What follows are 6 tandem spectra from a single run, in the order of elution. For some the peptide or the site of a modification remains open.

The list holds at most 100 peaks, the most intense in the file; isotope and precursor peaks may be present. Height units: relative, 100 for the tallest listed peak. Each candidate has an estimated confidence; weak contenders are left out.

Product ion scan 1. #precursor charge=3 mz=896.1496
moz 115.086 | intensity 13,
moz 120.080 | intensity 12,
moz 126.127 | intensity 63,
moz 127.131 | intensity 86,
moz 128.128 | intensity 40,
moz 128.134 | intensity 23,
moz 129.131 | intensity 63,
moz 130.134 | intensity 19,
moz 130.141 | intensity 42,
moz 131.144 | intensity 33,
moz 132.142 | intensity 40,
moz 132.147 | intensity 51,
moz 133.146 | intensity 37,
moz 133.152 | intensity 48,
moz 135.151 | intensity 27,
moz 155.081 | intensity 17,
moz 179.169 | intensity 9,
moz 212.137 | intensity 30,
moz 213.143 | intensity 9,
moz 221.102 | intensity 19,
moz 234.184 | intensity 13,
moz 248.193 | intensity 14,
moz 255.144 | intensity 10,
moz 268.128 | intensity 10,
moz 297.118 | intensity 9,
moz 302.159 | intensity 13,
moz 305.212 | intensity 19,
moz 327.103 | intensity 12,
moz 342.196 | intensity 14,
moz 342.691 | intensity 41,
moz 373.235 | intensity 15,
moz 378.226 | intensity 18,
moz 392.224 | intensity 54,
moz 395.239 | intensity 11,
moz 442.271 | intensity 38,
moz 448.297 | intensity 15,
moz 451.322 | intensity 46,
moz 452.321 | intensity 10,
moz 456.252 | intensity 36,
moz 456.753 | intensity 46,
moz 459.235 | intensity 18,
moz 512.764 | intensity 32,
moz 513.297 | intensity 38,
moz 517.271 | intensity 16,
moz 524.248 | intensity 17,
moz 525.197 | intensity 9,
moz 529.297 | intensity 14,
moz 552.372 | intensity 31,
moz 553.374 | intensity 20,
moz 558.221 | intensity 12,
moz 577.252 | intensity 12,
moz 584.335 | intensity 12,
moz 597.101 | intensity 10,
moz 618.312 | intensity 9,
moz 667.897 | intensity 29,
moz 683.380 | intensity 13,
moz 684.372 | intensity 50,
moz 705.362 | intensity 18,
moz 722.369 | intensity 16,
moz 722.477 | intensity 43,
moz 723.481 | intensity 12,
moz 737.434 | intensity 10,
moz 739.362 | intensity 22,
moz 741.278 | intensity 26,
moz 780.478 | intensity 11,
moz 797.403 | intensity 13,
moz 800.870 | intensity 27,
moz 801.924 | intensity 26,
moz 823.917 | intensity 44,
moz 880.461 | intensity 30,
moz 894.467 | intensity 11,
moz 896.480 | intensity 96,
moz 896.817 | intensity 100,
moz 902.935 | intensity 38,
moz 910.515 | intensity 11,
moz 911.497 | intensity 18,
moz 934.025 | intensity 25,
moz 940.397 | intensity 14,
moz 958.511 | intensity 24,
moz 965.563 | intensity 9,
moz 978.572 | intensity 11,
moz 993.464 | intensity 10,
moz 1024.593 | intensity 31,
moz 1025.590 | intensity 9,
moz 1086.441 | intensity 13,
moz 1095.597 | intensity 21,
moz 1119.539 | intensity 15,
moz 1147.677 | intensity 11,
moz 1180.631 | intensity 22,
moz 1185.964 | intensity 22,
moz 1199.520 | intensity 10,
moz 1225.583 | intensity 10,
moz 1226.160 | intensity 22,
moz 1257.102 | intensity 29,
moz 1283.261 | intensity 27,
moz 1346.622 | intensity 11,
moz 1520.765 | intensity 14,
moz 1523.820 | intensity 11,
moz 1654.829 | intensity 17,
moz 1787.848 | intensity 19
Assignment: [TMTpro]-HQNVQLPREGQ[Deamidated]EDQGLTK[TMTpro] (70%); [TMTpro]-HQNVQLPREGQEDQ[Deamidated]GLTK[TMTpro] (15%)
Interpreted peaks (first sequence):
tag reporter: 127.13
tag reporter: 126.13
tag reporter: 129.13
b4^2+: 392.22
tag reporter: 132.15
b3: 684.37
tag reporter: 133.15
y1: 451.32
y4: 722.48
tag reporter: 130.14
b3^2+: 342.69
tag reporter: 128.13
tag reporter: 132.14
b1: 442.27
tag reporter: 133.15
b5^2+: 456.25
tag reporter: 131.14
y2: 552.37
b6: 1024.59
tag reporter: 135.15
tag reporter: 128.13
y2 M+1: 553.37
tag reporter: 130.13
intact tag: 305.21
b5: 911.50
y10^2+: 705.36
y4 M+1: 723.48
b5-17: 894.47
y6: 965.56
b6 M+1: 1025.59

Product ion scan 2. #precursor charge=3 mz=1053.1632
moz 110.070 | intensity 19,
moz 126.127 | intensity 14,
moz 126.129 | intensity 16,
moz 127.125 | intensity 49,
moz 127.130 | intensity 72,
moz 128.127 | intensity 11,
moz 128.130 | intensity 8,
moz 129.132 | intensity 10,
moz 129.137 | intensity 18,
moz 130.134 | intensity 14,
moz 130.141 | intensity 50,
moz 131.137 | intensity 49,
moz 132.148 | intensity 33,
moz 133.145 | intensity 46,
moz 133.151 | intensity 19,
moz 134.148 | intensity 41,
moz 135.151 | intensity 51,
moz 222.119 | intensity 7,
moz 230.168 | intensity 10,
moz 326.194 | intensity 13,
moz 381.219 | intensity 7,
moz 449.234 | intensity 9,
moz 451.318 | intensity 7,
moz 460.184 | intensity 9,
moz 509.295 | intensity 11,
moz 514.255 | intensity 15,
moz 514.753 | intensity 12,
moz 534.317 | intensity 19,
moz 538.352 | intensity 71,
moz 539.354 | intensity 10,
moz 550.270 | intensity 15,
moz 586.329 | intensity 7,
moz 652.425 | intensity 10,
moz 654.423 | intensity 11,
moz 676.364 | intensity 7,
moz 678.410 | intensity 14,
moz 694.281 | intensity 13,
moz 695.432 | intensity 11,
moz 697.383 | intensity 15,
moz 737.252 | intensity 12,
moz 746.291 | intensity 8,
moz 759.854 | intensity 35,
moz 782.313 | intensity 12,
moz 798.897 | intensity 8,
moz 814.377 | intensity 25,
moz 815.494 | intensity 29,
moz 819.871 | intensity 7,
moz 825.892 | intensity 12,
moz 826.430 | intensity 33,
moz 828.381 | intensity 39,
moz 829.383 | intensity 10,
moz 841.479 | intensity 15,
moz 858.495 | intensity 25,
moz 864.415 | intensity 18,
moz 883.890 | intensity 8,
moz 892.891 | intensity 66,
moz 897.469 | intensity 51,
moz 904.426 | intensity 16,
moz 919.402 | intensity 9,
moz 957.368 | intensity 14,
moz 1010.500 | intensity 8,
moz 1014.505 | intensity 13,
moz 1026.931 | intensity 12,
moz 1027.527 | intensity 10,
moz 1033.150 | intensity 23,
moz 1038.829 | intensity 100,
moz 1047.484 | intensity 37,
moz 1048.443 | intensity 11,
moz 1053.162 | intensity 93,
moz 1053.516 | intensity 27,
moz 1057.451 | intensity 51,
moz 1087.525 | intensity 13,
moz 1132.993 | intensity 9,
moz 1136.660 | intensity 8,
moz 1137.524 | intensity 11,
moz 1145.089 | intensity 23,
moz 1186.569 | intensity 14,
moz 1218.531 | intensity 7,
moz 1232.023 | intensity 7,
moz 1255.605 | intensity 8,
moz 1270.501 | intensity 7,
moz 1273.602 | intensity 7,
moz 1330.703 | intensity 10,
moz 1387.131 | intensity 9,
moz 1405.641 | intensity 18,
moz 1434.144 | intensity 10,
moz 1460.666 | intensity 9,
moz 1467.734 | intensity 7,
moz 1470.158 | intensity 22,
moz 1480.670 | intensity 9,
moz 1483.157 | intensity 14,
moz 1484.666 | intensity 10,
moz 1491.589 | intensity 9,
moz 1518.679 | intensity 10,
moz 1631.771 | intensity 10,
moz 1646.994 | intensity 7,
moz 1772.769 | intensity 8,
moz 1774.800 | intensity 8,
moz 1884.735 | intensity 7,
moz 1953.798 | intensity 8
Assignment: [TMTpro]-TQYEAMASSNMHEAEEWYRSK[TMTpro] selected as M+1 (90%)
Modified residues: a TMTpro tag on the N-terminus and a TMTpro tag on K21; Calculated mass: 3155.4938 Da
Interpreted peaks:
tag reporter: 127.13
y2: 538.35
b13^2+: 892.89
b16^2+: 1057.45
b5: 897.47
tag reporter: 135.15
tag reporter: 130.14
tag reporter: 131.14
tag reporter: 127.13
tag reporter: 133.15
tag reporter: 134.15
b12^2+: 828.38
b4: 826.43
tag reporter: 132.15
b2: 534.32
imm(H): 110.07
tag reporter: 133.15
tag reporter: 129.14
tag reporter: 126.13
b3: 697.38
b8: 1186.57
tag reporter: 126.13
tag reporter: 130.13
tag reporter: 128.13
b16-18^2+: 1048.44
tag reporter: 129.13
y2 M+1: 539.35
b11: 1518.68
b14-18^2+: 919.40
b9-18: 1255.61
tag reporter: 128.13
b6-18: 1010.50
b13-18^2+: 883.89
b18^2+: 1232.02
b9: 1273.60
y1: 451.32
b12-17^2+: 819.87

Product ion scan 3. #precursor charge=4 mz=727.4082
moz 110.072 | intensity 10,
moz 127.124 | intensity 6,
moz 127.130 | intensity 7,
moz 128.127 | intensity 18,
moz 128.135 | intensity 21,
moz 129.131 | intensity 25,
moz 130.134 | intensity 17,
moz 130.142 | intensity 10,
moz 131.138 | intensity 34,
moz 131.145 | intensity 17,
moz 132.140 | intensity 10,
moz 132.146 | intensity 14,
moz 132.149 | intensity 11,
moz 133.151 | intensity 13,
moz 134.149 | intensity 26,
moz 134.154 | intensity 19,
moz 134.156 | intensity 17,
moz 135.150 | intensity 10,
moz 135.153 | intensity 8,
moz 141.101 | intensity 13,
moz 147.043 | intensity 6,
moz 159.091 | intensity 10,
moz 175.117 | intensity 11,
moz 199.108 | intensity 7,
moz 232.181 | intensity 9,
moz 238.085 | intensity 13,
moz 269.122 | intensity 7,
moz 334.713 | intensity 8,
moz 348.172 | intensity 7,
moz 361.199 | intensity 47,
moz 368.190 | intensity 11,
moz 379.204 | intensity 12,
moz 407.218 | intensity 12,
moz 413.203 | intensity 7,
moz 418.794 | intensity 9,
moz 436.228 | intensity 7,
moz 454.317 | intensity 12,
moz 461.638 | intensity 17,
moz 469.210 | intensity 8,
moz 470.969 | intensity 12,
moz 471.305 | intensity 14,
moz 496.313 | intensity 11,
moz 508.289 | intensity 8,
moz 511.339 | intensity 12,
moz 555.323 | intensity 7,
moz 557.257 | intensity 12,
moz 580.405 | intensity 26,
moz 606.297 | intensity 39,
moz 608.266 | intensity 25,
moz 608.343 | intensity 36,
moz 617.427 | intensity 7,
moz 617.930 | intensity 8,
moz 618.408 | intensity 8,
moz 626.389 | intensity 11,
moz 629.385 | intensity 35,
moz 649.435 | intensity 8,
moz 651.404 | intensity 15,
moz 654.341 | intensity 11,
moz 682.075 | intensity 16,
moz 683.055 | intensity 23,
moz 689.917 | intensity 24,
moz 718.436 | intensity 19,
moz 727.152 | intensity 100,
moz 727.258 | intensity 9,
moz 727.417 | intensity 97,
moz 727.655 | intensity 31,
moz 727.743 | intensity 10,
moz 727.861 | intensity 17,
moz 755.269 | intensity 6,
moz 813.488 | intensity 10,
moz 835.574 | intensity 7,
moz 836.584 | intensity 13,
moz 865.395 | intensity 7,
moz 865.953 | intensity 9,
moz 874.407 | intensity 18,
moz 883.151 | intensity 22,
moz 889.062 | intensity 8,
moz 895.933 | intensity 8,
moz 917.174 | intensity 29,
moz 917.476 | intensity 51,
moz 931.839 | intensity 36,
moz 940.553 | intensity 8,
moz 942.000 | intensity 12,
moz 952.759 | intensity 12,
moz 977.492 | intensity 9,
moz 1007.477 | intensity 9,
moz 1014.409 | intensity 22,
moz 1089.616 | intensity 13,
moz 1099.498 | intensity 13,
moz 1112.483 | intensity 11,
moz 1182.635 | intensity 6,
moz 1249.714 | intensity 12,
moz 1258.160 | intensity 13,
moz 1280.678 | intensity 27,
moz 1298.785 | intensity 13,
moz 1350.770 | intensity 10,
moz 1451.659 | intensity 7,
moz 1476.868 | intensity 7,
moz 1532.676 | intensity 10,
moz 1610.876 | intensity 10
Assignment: [TMTpro]-K[TMTpro]VPLLHNFHSFLYQPDWR selected as M+1 (98%)
Modified residues: a TMTpro tag on the N-terminus and a TMTpro tag on K1; Calculated mass: 2904.6048 Da
Interpreted peaks:
parent^4+: 727.15
y2: 361.20
y9^2+: 606.30
tag reporter: 131.14
tag reporter: 134.15
b5^2+: 580.41
tag reporter: 129.13
tag reporter: 128.14
tag reporter: 134.15
tag reporter: 128.13
tag reporter: 131.15
tag reporter: 130.13
tag reporter: 134.16
tag reporter: 132.15
b7^3+ M+1: 471.31
tag reporter: 133.15
b2: 836.58
b7^3+: 470.97
y1: 175.12
tag reporter: 132.15
tag reporter: 132.14
tag reporter: 135.15
imm(W): 159.09
imm(H): 110.07
tag reporter: 130.14
y7: 977.49
b2^2+: 418.79
tag reporter: 135.15
y13-17^2+: 865.40
tag reporter: 127.13
tag reporter: 127.12

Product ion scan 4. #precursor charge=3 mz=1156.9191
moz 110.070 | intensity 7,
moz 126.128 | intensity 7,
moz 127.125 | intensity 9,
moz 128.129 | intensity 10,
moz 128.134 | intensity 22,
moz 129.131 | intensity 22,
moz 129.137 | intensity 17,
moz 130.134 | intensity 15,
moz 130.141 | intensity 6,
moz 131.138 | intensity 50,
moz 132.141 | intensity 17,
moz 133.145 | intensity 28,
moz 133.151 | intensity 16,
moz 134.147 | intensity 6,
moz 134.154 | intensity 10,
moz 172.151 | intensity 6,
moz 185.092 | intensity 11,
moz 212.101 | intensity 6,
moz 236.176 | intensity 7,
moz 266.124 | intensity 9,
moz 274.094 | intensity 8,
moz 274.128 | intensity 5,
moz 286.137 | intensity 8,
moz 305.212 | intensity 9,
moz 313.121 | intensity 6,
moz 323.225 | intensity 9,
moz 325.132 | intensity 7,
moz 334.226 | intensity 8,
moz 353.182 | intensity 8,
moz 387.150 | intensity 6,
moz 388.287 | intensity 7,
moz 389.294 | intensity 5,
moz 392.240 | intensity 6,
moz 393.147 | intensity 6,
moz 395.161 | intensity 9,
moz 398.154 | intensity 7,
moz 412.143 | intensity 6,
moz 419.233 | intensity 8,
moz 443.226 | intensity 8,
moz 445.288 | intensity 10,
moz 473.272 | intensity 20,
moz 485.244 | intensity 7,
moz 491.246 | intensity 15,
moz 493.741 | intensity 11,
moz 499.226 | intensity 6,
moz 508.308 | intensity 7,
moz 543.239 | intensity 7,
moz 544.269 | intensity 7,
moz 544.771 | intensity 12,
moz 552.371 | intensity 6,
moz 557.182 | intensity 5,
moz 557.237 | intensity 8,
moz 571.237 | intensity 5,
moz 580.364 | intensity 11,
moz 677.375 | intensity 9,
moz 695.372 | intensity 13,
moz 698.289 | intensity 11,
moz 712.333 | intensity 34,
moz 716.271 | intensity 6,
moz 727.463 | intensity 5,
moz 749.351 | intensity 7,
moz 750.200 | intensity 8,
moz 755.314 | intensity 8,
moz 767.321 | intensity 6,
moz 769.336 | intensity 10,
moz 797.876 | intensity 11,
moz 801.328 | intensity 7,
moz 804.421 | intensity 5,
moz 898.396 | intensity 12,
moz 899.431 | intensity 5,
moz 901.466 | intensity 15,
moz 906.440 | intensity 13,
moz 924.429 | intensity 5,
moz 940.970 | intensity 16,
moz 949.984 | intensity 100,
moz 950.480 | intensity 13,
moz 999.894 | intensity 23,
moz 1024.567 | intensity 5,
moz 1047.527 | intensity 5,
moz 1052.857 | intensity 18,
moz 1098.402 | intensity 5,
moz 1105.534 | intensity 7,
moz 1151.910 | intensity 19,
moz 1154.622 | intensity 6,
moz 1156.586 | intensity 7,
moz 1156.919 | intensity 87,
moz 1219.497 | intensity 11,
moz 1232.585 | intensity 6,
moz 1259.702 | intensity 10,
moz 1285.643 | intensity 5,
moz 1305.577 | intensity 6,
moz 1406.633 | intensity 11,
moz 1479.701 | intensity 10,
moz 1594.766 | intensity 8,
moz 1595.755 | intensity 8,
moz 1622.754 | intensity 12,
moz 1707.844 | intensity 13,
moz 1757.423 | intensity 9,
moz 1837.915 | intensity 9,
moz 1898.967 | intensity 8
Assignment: SPEEGAETPVYLALLPPDAEGPHGQFVSEK[TMTpro] (85%)
Modified residues: a TMTpro tag on K30; Calculated mass: 3467.7421 Da
Interpreted peaks:
y15^2+: 949.98
parent^3+: 1156.92
tag reporter: 131.14
tag reporter: 133.15
tag reporter: 129.13
tag reporter: 128.13
tag reporter: 129.14
tag reporter: 132.14
tag reporter: 133.15
y15-18^2+: 940.97
tag reporter: 130.13
y14^2+: 901.47
y15^2+ M+1: 950.48
y10^2+: 695.37
y2: 580.36
b2: 185.09
tag reporter: 134.15
tag reporter: 128.13
tag reporter: 127.13
a3: 286.14
y15: 1898.97
imm(H): 110.07
b8: 801.33
a6: 543.24
tag reporter: 126.13
tag reporter: 130.14
int. EEGA: 387.15
tag reporter: 134.15
b6: 571.24
y6-17: 1024.57

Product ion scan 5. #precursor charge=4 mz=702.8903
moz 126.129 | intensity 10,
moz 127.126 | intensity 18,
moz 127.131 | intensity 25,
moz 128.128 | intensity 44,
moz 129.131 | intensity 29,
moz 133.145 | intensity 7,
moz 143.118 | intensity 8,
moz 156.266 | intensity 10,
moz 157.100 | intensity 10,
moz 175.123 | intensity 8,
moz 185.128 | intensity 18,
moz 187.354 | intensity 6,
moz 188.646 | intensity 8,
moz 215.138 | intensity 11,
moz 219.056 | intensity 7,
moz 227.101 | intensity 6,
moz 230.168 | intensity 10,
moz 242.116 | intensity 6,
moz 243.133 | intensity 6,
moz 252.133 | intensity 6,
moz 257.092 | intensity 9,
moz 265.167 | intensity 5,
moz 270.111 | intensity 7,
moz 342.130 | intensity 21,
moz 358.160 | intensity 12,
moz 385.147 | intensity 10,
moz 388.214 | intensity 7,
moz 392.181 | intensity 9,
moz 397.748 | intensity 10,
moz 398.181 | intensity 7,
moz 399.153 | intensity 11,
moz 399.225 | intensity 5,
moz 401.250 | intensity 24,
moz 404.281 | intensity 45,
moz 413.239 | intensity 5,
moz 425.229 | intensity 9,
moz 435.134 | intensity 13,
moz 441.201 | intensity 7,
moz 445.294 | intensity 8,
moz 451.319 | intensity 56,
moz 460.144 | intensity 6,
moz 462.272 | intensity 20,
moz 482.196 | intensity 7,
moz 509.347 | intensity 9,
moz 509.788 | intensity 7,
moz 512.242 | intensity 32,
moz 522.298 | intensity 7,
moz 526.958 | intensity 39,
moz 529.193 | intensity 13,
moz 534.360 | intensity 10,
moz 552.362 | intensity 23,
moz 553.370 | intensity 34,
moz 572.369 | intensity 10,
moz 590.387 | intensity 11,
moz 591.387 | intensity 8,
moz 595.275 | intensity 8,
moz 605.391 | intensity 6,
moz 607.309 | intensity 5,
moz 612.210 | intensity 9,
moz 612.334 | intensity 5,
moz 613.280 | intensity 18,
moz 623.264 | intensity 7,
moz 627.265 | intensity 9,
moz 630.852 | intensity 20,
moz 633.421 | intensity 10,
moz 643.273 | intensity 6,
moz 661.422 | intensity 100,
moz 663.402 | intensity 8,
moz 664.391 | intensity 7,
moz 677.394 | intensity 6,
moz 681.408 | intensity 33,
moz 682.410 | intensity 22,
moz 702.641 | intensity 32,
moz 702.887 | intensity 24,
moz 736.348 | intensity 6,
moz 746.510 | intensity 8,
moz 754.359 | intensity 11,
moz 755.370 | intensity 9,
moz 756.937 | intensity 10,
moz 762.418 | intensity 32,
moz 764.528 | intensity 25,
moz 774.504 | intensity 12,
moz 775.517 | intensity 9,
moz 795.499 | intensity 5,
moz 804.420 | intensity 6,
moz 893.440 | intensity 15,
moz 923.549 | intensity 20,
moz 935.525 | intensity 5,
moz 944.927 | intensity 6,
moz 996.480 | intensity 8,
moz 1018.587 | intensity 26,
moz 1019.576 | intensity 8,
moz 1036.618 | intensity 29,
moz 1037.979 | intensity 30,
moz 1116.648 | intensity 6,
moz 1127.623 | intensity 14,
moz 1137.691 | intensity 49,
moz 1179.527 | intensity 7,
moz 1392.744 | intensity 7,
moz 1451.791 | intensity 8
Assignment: [TMTpro]-VSVAIEDLEPEN[Deamidated]GILELETK[TMTpro] selected as M+1 (90%)
Modified residues: a TMTpro tag on the N-terminus, deamidation on N12 and a TMTpro tag on K20; Calculated mass: 2806.5349 Da
Interpreted peaks:
b4: 661.42
y1: 451.32
b1: 404.28
tag reporter: 128.13
y2 M+1: 553.37
y3: 681.41
parent^4+: 702.64
tag reporter: 129.13
y6: 1036.62
b7: 1018.59
tag reporter: 127.13
parent^4+ M+1: 702.89
y2: 552.36
y3 M+1: 682.41
int. PEN[Deamidated]: 342.13
y5: 923.55
y5^2+: 462.27
tag reporter: 127.13
int. IED: 358.16
b5: 774.50
b3: 590.39
int. PEN[Deamidated]G: 399.15
tag reporter: 126.13
y4^2+: 397.75
a4: 633.42
y2-18: 534.36
b3-18: 572.37
y3-18: 663.40
b3 M+1: 591.39
a5: 746.51
y6-17: 1019.58
tag reporter: 133.15
y3-17: 664.39
int. VAIE: 413.24
int. N[Deamidated]GIL: 399.23

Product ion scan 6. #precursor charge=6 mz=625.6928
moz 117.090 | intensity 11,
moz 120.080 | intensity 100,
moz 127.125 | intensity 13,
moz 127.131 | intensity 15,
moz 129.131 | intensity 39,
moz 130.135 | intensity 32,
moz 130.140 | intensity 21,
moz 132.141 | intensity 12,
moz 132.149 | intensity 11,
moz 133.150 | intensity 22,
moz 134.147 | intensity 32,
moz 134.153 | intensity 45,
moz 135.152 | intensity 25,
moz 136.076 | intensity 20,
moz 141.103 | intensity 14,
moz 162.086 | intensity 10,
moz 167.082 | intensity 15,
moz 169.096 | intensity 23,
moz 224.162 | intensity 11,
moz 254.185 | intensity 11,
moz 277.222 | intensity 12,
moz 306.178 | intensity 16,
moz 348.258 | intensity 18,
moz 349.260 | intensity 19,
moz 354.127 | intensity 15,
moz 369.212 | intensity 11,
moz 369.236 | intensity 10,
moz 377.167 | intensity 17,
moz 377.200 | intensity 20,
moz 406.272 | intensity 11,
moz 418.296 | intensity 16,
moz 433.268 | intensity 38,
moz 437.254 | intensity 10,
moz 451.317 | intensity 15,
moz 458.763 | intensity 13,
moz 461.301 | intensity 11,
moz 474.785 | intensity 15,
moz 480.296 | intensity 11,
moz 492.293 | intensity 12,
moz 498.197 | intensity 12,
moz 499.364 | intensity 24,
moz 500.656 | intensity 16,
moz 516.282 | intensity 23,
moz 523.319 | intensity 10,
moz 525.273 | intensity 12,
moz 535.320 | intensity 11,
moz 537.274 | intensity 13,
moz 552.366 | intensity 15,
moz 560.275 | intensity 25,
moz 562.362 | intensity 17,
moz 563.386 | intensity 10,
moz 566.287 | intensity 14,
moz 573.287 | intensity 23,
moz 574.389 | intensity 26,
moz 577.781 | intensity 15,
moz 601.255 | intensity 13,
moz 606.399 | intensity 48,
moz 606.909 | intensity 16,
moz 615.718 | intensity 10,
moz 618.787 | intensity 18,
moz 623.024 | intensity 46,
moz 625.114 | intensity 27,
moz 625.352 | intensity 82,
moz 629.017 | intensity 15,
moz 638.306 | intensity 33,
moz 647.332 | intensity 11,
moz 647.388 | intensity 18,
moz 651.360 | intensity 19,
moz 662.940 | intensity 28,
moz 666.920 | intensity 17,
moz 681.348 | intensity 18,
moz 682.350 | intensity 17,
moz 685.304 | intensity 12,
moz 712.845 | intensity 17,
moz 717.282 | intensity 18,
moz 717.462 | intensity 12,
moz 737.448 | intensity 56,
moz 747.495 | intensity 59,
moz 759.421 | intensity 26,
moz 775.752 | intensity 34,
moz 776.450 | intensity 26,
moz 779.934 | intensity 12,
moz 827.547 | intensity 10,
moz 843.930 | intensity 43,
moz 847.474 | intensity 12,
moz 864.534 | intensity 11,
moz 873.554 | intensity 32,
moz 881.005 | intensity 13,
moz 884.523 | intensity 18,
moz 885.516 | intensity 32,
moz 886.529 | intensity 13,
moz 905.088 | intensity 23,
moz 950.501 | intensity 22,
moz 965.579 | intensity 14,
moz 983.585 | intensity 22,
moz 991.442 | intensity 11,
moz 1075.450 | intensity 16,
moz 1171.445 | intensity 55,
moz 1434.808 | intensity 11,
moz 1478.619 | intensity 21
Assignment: [TMTpro]-IVGYFVSGC[Carbamidomethyl]DPSIMGIGPVPAISGALK[TMTpro]K[TMTpro] selected as M+3 (90%)
Modified residues: a TMTpro tag on the N-terminus, carbamidomethylation on C9, a TMTpro tag on K27 and a TMTpro tag on K28; Calculated mass: 3745.1132 Da
Interpreted peaks:
imm(F): 120.08
b4: 737.45
y6^2+: 606.40
tag reporter: 134.15
tag reporter: 129.13
y12^2+: 873.55
tag reporter: 130.14
tag reporter: 134.15
y7^2+: 662.94
b3: 574.39
tag reporter: 135.15
b6: 983.59
tag reporter: 133.15
tag reporter: 130.14
imm(Y): 136.08
b5: 884.52
b1: 418.30
tag reporter: 127.13
y1: 451.32
b6-18: 965.58
tag reporter: 127.13
tag reporter: 132.14
tag reporter: 132.15
int. PAIS: 369.21

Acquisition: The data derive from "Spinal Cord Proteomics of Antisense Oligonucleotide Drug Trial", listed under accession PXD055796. The sample is from Homo sapiens. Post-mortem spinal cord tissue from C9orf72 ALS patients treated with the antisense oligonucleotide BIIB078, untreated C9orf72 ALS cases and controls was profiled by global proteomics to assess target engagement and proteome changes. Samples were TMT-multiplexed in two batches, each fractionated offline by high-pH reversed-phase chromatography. Experimental condition: run type: fraction series; material: spinal cord tissue; extract: high-pH reversed-phase peptide fraction; fraction: 58. Protease used: trypsin. The instrument was Orbitrap Astral, and the fragmentation method was HCD.